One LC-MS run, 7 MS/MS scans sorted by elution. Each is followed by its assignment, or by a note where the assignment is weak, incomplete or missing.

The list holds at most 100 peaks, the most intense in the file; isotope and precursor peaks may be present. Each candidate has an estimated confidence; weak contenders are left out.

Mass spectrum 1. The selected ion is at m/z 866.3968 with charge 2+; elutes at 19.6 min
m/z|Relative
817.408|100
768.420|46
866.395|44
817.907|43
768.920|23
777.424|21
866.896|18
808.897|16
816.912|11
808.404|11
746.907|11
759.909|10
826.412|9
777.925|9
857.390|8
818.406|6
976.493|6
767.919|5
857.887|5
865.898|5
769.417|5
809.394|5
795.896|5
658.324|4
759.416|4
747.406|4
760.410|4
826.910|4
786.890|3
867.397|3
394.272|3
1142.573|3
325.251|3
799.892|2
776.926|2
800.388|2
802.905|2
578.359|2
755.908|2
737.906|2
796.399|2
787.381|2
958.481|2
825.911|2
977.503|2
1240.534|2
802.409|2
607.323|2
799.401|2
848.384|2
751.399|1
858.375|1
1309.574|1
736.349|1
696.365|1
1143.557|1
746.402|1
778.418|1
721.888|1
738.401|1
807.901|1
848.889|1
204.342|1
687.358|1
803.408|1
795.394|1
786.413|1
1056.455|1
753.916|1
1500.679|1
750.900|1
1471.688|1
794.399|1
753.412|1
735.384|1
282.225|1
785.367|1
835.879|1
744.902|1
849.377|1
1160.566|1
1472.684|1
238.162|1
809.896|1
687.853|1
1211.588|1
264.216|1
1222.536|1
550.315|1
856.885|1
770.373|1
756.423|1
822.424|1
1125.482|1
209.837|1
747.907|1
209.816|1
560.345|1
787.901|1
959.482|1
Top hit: R(+6.02)R(+6.02)S(+79.97)PS(+79.97)PGSQGPAGSGR(+6.02)
Est. probability: 0.85
Species: Homo sapiens
Neutral mass: 1730.779 Da
Order not shown by the fragments: P4-S5, P6-G7, G10-S14, G15-R16
Ions assigned: y2 +GR(+6.02) at 238.162 | y7 at 607.323 | y8 +Q at 735.384 | y9 +S at 822.424 | y11 +PG at 976.493 | y13 +PS(+79.97) at 1240.534 | b2 +R(+6.02)R(+6.02) at 325.251 | b9 at 1125.482 | y11-H2O at 958.481 | y13-H3PO4 at 1142.573 | y13-H2O at 1222.536 | y14-H3PO4 at 1309.574 | y15-H3PO4 at 1471.688 | y15-H3PO4^2+ at 736.349 | b3-H3PO4 at 394.272 | b5-H3PO4 at 658.324 | parent-H3PO4^2+ at 817.408 | parent-H2O^2+ at 857.390 | parent^2+ at 866.395 | parent-H3PO4^2+ isotope at 817.907 | parent-H3PO4^2+ 2nd isotope at 818.406 | parent-H2O^2+ isotope at 857.887 | parent^2+ isotope at 866.896 | parent^2+ 2nd isotope at 867.397 | y11-H2O isotope at 959.482 | y11 isotope at 977.503 | y15-H3PO4 isotope at 1472.684

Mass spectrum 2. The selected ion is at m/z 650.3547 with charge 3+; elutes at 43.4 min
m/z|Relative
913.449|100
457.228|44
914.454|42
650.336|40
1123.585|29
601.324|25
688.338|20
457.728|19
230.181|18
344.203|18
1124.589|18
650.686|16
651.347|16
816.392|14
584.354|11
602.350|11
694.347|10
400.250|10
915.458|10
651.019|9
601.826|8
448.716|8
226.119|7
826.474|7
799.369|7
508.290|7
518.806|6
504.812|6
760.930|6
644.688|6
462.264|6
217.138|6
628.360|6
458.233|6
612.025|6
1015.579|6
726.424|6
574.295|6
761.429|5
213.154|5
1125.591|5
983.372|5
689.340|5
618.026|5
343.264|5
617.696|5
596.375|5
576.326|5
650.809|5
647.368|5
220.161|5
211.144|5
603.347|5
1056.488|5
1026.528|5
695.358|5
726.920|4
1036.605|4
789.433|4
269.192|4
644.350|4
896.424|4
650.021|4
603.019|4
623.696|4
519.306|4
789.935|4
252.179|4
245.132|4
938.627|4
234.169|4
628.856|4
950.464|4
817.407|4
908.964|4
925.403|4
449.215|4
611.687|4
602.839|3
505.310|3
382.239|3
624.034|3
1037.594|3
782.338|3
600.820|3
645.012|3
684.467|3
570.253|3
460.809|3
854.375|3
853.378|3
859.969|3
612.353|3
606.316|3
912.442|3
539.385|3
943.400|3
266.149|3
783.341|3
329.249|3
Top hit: K(+4.03)PTS(+79.97)PVK(+4.03)PIPQNTEYR(+6.02)
Est. probability: 0.95
Species: Homo sapiens
Neutral mass: 1948.042 Da
Order not shown by the fragments: T3-S4, P5-V6, T13-E14, Y15-R16
Ions assigned: y2 +YR(+6.02) at 344.203 | y4 +TE at 574.295 | y5 +N at 688.338 | y6 +Q at 816.392 | y7 +P at 913.449 | y7^2+ at 457.228 | y8 +I at 1026.528 | y9 +P at 1123.585 | y10^2+ +K(+4.03) at 628.360 | y12^2+ +PV at 726.424 | y15^2+ +PTS(+79.97) at 908.964 | y15^3+ at 606.316 | b2 +K(+4.03)P at 230.181 | b6 at 694.347 | b7 +K(+4.03) at 826.474 | b8^2+ +P at 462.264 | b9 +I at 1036.605 | b9^2+ at 518.806 | y6-NH3 at 799.369 | y7-NH3 at 896.424 | y7-NH3^2+ at 448.716 | y13-H3PO4^2+ at 760.930 | b2-NH3 at 213.154 | b4-H3PO4 at 400.250 | b6-H3PO4 at 596.375 | b9-H3PO4 at 938.627 | parent-H3PO4^3+ at 617.696 | parent-H2O^3+ at 644.350 | internal PI at 211.144 | internal PQ at 226.119 | internal PVK(+4.03) at 329.249 | internal K(+4.03)PI at 343.264 | internal PVK(+4.03)PI at 539.385 | internal PQNTE at 570.253 | internal PIPQNT at 651.347 | y7-NH3^2+ isotope at 449.215 | y7^2+ isotope at 457.728 | y7^2+ 2nd isotope at 458.233 | b9^2+ isotope at 519.306 | parent-H3PO4^3+ isotope at 618.026 | parent-H2O^3+ isotope at 644.688 | y5 isotope at 689.340 | y12^2+ isotope at 726.920 | y13-H3PO4^2+ isotope at 761.429 | y7 isotope at 914.454 | y7 2nd isotope at 915.458 | y9 isotope at 1124.589 | y9 2nd isotope at 1125.591

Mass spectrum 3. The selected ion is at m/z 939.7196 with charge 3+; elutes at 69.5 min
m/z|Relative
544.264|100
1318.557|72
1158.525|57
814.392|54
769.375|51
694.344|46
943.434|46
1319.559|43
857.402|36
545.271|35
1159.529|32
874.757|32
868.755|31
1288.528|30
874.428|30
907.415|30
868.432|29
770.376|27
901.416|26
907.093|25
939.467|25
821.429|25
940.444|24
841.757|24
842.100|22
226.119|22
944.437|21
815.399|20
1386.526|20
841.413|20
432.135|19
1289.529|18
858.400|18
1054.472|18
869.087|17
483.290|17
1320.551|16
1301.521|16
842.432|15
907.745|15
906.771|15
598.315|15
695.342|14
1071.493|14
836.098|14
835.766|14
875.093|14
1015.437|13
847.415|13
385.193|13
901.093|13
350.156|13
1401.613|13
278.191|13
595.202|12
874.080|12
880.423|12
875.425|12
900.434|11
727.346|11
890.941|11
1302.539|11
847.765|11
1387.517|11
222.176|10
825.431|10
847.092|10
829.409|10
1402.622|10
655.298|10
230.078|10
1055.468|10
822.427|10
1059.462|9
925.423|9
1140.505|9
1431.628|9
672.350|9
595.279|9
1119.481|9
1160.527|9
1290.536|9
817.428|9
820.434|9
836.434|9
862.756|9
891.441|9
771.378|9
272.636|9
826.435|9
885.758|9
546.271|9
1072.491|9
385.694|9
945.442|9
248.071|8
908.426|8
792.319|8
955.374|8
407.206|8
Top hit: S(+79.97)K(+4.03)DYDVYSDNDIC(+57.02)SQESEDNFAK(+4.03)
Est. probability: 0.99
Species: Homo sapiens
Neutral mass: 2816.137 Da
Order not shown by the fragments: S1-V6, S8-D11, N20-F21, A22-K23
Ions assigned: y2 +AK(+4.03) at 222.176 | y4 +NF at 483.290 | y5 +D at 598.315 | y6 +E at 727.346 | y7 +S at 814.392 | y8 +E at 943.434 | y9 +Q at 1071.493 | y10 +S at 1158.525 | y11 +C(+57.02) at 1318.557 | y12 +I at 1431.628 | b6 at 792.319 | b7 +Y at 955.374 | b11 at 1386.526 | y8-H2O at 925.423 | y9-NH3 at 1054.472 | y10-H2O at 1140.505 | y11-NH3 at 1301.521 | b5-H3PO4 at 595.279 | b6-H3PO4 at 694.344 | b7-H3PO4 at 857.402 | b9-H3PO4 at 1059.462 | b11-H3PO4 at 1288.528 | b12-H3PO4 at 1401.613 | internal SDND at 432.135 | b6-H3PO4 isotope at 695.342 | y7 isotope at 815.399 | b7-H3PO4 isotope at 858.400 | y8 isotope at 944.437 | y8 2nd isotope at 945.442 | y9-NH3 isotope at 1055.468 | y9 isotope at 1072.491 | y10 isotope at 1159.529 | y10 2nd isotope at 1160.527 | b11-H3PO4 isotope at 1289.529 | b11-H3PO4 2nd isotope at 1290.536 | y11 isotope at 1319.559 | y11 2nd isotope at 1320.551 | b12-H3PO4 isotope at 1402.622

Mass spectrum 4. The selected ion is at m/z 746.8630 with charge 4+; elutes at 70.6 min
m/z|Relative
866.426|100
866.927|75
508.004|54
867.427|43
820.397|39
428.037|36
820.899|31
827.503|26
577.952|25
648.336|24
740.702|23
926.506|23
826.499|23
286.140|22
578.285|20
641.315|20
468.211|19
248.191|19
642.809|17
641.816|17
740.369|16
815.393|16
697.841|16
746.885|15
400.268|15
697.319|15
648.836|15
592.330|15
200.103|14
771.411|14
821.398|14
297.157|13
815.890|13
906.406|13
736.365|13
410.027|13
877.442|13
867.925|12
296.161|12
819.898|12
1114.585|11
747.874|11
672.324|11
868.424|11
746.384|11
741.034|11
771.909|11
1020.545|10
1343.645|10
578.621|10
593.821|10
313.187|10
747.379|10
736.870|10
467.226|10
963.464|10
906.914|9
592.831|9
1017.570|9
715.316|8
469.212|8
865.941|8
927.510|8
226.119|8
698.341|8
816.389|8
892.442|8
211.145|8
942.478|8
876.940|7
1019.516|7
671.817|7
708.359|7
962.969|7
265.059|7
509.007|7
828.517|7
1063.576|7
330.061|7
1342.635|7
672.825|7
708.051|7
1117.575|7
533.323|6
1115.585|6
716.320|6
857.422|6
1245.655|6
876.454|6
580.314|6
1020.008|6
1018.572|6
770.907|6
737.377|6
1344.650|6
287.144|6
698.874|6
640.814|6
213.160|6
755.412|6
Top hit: VINAAHSFYN(+0.98)GTTTLPIS(+79.97)DEDRTPRK
Est. probability: 0.70
Neutral mass: 2983.423 Da
Ions assigned: y3 +PRK at 400.268 | y11^2+ at 697.319 | b2 +VI at 213.160 | y6-NH3 at 755.412 | y11-H3PO4^2+ at 648.336 | y17-H3PO4^2+ at 942.478 | b17-H2O^2+ at 892.442 | y11-H3PO4^2+ isotope at 648.836

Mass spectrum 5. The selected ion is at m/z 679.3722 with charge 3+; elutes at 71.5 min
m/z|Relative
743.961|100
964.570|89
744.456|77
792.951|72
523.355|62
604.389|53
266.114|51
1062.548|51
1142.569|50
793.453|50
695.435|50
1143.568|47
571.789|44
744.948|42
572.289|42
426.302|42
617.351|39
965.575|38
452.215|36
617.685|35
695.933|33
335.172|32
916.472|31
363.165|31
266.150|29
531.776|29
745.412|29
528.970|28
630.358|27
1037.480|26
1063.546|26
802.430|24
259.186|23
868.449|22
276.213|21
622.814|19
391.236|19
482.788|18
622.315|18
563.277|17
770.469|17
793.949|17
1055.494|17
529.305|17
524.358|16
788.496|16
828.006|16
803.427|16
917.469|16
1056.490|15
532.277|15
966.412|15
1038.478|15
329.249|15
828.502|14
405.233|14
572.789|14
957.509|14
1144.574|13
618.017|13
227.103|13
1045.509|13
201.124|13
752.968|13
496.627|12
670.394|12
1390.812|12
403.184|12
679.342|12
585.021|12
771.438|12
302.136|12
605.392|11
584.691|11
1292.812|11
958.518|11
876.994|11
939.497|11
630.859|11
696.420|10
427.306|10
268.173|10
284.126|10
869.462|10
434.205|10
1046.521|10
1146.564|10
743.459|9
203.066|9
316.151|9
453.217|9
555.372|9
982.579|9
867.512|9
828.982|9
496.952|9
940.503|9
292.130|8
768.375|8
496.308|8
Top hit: EGPPAPPPVK(+4.03)PPPS(+79.97)PVNIR(+6.02)
Est. probability: 0.99
Species: Homo sapiens
Neutral mass: 2035.095 Da
Order not shown by the fragments: E1-G2, P4-A5, P6-K10, P13-S14, P15-R19
Ions assigned: y5 at 604.389 | y7 +PS(+79.97) at 868.449 | y9 +PP at 1062.548 | y9^2+ at 531.776 | y14^2+ at 792.951 | y16^2+ +PA at 876.994 | y17^3+ +P at 617.351 | b3 +EGP at 284.126 | b5 +PA at 452.215 | y2-H2O at 276.213 | y3-NH3 at 391.236 | y7-H3PO4 at 770.469 | y8-H3PO4 at 867.512 | y9-H3PO4 at 964.570 | y9-NH3 at 1045.509 | y9-H3PO4^2+ at 482.788 | y12-H3PO4 at 1292.812 | y13-H3PO4^2+ at 695.435 | y14-H3PO4^2+ at 743.961 | y16-H3PO4^2+ at 828.006 | b3-H2O at 266.114 | b4-H2O at 363.165 | b5-H2O at 434.205 | internal PPA at 266.150 | internal PVK(+4.03) at 329.249 | internal PPVK(+4.03) at 426.302 | internal PPPVK(+4.03) at 523.355 | internal PPVK(+4.03) isotope at 427.306 | b5 isotope at 453.217 | internal PPPVK(+4.03) isotope at 524.358 | y9^2+ isotope at 532.277 | y5 isotope at 605.392 | y17^3+ isotope at 617.685 | y17^3+ 2nd isotope at 618.017 | y13-H3PO4^2+ isotope at 695.933 | y14^2+ isotope at 793.453 | y14^2+ 2nd isotope at 793.949 | y16-H3PO4^2+ isotope at 828.502 | y9-H3PO4 isotope at 965.575 | y9-NH3 isotope at 1046.521 | y9 isotope at 1063.546

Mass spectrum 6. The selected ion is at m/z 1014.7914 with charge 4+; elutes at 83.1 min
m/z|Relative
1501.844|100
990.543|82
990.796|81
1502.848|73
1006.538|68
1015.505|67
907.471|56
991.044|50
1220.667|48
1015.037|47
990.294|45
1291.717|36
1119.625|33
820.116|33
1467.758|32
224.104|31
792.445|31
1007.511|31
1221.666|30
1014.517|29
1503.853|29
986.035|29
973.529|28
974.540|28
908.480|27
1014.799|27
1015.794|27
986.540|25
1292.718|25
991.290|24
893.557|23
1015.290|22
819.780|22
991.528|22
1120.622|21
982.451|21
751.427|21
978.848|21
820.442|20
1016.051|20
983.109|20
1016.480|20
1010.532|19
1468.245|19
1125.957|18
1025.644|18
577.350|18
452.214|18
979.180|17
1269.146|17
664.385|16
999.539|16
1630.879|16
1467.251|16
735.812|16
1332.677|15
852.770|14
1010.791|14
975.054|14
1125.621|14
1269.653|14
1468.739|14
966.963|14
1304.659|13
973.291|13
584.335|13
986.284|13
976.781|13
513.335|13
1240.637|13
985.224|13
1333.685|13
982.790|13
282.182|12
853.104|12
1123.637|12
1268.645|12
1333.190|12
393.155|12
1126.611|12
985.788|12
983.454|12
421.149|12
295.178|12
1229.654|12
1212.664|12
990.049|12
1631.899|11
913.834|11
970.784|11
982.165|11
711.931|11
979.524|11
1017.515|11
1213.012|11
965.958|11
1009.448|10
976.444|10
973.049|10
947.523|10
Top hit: S(+79.97)PGVEK(+4.03)PIVK(+4.03)PTAGAGPQETNM(+15.99)K(+4.03)EPLATLVDQSPESLK(+4.03)
Est. probability: 0.99
Species: Homo sapiens
Neutral mass: 4055.136 Da
Order not shown by the fragments: S1-V4, E5-K6, P7-V9, T12-A13, G14-A15, G16-K23, P25-L26, A27-T28, P34-K38
Ions assigned: y5 at 577.350 | y6 +S at 664.385 | y7 +Q at 792.445 | y8 +D at 907.471 | y9 +V at 1006.538 | y10 +L at 1119.625 | y12 +AT at 1291.717 | y14 +PL at 1501.844 | y14^2+ at 751.427 | y15 +E at 1630.879 | y23^2+ at 1268.645 | y25^2+ +GA at 1332.677 | y28^2+ +PTA at 1467.251 | y32^3+ at 1125.621 | y34^3+ +EK(+4.03) at 1212.664 | b4 at 421.149 | b9 at 991.528 | b10 +K(+4.03) at 1123.637 | b11 +P at 1220.667 | b3-H3PO4 at 224.104 | b5-H3PO4 at 452.214 | b6-H3PO4 at 584.335 | b9-H3PO4 at 893.557 | b10-H3PO4 at 1025.644 | b10-H3PO4^2+ at 513.335 | b15-H3PO4^2+ at 711.931 | a4 at 393.155 | parent-H3PO4^4+ at 990.294 | parent-NH3^4+ at 1010.532 | internal PLA at 282.182 | y8 isotope at 908.480 | parent-H3PO4^4+ isotope at 990.543 | parent-H3PO4^4+ 2nd isotope at 990.796 | parent-H3PO4^4+ 3rd isotope at 991.044 | parent-NH3^4+ isotope at 1010.791 | y10 isotope at 1120.622 | y32^3+ isotope at 1125.957 | b11 isotope at 1221.666 | y23^2+ isotope at 1269.146 | y23^2+ 2nd isotope at 1269.653 | y12 isotope at 1292.718 | y25^2+ isotope at 1333.190 | y25^2+ 2nd isotope at 1333.685 | y28^2+ isotope at 1467.758 | y14 isotope at 1502.848 | y14 2nd isotope at 1503.853

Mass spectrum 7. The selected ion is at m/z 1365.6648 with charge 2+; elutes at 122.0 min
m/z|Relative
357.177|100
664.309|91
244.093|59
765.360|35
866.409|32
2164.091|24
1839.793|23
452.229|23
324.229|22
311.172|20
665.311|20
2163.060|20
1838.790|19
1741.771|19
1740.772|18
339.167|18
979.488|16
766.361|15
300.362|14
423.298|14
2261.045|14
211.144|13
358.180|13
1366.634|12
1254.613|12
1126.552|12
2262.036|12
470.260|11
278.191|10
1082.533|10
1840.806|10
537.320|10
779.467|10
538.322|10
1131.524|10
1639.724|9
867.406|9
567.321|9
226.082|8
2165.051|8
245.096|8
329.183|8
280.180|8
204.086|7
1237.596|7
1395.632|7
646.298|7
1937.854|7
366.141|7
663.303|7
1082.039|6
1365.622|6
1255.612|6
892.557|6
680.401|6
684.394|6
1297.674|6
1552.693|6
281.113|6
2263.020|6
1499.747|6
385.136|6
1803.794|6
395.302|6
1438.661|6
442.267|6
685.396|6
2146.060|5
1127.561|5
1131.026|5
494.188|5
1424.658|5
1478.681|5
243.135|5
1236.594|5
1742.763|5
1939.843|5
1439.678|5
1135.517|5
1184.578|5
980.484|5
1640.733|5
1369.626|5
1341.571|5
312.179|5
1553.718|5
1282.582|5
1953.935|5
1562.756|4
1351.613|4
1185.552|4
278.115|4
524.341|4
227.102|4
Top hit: ENIIPLLVTSNS(+79.97)DQFLTTPDGDEK(+4.03)
Est. probability: 0.80
Other candidates: ENIIPLLVTS(+79.97)NSDQFLTTPDGDEK(+4.03), probability 0.20
Species: Homo sapiens
Neutral mass: 2729.315 Da
Ions assigned (best match): y2 +EK(+4.03) at 280.180 | y4 +GD at 452.229 | y6 +PD at 664.309 | y7 +T at 765.360 | y8 +T at 866.409 | y9 +L at 979.488 | y10 +F at 1126.552 | y11 +Q at 1254.613 | y12 +D at 1369.626 | y16 at 1838.790 | y17 +V at 1937.854 | y20 +PLL at 2261.045 | y20^2+ at 1131.026 | b2 +EN at 244.093 | b3 +I at 357.177 | b4 +I at 470.260 | b5 +P at 567.321 | b6 +L at 680.401 | b8 +LV at 892.557 | b19 at 2164.091 | y6-H2O at 646.298 | y11-H2O at 1236.594 | y11-NH3 at 1237.596 | y12-H2O at 1351.613 | y13-H3PO4 at 1438.661 | y14-H3PO4 at 1552.693 | y15-H3PO4 at 1639.724 | y16-H3PO4 at 1740.772 | y20-H3PO4 at 2163.060 | y20-H3PO4^2+ at 1082.039 | b2-H2O at 226.082 | b3-H2O at 339.167 | b19-H2O at 2146.060 | a3 at 329.183 | a4 at 442.267 | internal IP at 211.144 | internal IIP at 324.229 | internal PDGD at 385.136 | internal PLLV at 423.298 | internal PLLVT at 524.341 | b2 isotope at 245.096 | b3 isotope at 358.180 | y6 isotope at 665.311 | y7 isotope at 766.361 | y8 isotope at 867.406 | y9 isotope at 980.484 | y20-H3PO4^2+ isotope at 1082.533 | y10 isotope at 1127.561 | y20^2+ isotope at 1131.524 | y11 isotope at 1255.612 | y15-H3PO4 isotope at 1640.733 | y16-H3PO4 isotope at 1741.771 | y16-H3PO4 2nd isotope at 1742.763 | y16 isotope at 1839.793 | y16 2nd isotope at 1840.806 | y20 isotope at 2262.036

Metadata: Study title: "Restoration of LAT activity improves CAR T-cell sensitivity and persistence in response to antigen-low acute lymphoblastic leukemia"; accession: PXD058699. The sample under study is from Homo sapiens. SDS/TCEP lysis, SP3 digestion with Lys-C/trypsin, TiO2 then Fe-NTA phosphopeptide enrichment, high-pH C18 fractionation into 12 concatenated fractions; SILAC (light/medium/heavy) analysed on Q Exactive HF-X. Conditions of this sample: strain: Jurkat (CD22BBz CAR clone) co-incubated with NALM6; material: cells; time: 15 min co-incubation; extract: phosphopeptides (TiO2 and Fe-NTA enrichment); fraction: high pH fraction 11. Digest: trypsin. Instrument = Q Exactive HF-X; fragmentation = HCD.